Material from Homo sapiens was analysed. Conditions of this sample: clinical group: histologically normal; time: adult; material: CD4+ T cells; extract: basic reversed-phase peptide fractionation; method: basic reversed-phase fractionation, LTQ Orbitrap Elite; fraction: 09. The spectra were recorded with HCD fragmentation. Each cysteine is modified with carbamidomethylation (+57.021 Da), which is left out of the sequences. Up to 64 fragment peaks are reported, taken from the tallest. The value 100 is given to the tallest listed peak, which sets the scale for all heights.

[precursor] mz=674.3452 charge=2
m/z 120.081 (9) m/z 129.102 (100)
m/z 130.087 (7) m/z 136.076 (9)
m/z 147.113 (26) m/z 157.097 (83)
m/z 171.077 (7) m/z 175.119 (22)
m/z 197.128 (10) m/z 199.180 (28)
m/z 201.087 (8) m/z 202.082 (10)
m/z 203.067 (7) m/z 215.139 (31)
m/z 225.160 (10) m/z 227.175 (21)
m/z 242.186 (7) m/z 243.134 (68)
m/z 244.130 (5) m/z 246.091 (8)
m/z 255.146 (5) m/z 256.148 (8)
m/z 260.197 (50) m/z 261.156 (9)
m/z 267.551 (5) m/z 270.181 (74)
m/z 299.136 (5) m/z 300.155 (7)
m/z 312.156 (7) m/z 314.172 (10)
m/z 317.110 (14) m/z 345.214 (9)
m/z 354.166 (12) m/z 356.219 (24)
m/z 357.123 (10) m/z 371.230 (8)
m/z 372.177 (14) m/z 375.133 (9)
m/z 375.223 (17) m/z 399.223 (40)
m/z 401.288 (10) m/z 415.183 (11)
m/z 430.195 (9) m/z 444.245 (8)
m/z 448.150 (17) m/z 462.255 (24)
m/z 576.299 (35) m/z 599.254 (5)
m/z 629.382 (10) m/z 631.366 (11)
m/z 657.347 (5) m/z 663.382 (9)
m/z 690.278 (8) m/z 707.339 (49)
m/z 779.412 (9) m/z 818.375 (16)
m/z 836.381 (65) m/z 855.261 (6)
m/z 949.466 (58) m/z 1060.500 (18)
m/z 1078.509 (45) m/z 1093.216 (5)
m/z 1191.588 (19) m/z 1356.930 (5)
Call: [+43.0058]-LLELEMNSDLK
Estimated probability: 0.99
Mods: carbamylation on the N-terminus | Calculated monoisotopic mass: 1346.6752 Da | Order taken from the database: none
Assignments:
m/z 120.081 (9)(unknown) m/z 129.102 (100)(a1)
m/z 130.087 (7)(y1-NH3) m/z 136.076 (9)(unknown)
m/z 147.113 (26)(y1) m/z 157.097 (83)(b1)
m/z 171.077 (7)(unknown) m/z 175.119 (22)(unknown)
m/z 197.128 (10)(unknown) m/z 199.180 (28)(unknown)
m/z 201.087 (8)(unknown) m/z 202.082 (10)(internal NS)
m/z 203.067 (7)(internal SD) m/z 215.139 (31)(internal LE-CO)
m/z 225.160 (10)(unknown) m/z 227.175 (21)(unknown)
m/z 242.186 (7)(a2) m/z 243.134 (68)(internal LE)
m/z 244.130 (5)(unknown) m/z 246.091 (8)(internal MN)
m/z 255.146 (5)(unknown) m/z 256.148 (8)(unknown)
m/z 260.197 (50)(y2) m/z 261.156 (9)(unknown)
m/z 267.551 (5)(unknown) m/z 270.181 (74)(b2)
m/z 299.136 (5)(unknown) m/z 300.155 (7)(unknown)
m/z 312.156 (7)(unknown) m/z 314.172 (10)(unknown)
m/z 317.110 (14)(internal NSD) m/z 345.214 (9)(unknown)
m/z 354.166 (12)(internal ELE-H2O) m/z 356.219 (24)(internal LEL)
m/z 357.123 (10)(internal EMN-H2O) m/z 371.230 (8)(a3)
m/z 372.177 (14)(internal ELE) m/z 375.133 (9)(internal EMN)
m/z 375.223 (17)(y3) m/z 399.223 (40)(b3)
m/z 401.288 (10)(unknown) m/z 415.183 (11)(unknown)
m/z 430.195 (9)(internal NSDL) m/z 444.245 (8)(y4-H2O)
m/z 448.150 (17)(internal MNSD) m/z 462.255 (24)(y4)
m/z 576.299 (35)(y5) m/z 599.254 (5)(unknown)
m/z 629.382 (10)(unknown) m/z 631.366 (11)(unknown)
m/z 657.347 (5)(unknown) m/z 663.382 (9)(unknown)
m/z 690.278 (8)(unknown) m/z 707.339 (49)(y6)
m/z 779.412 (9)(unknown) m/z 818.375 (16)(y7-H2O)
m/z 836.381 (65)(y7) m/z 855.261 (6)(unknown)
m/z 949.466 (58)(y8) m/z 1060.500 (18)(y9-H2O)
m/z 1078.509 (45)(y9) m/z 1093.216 (5)(unknown)
m/z 1191.588 (19)(y10) m/z 1356.930 (5)(unknown)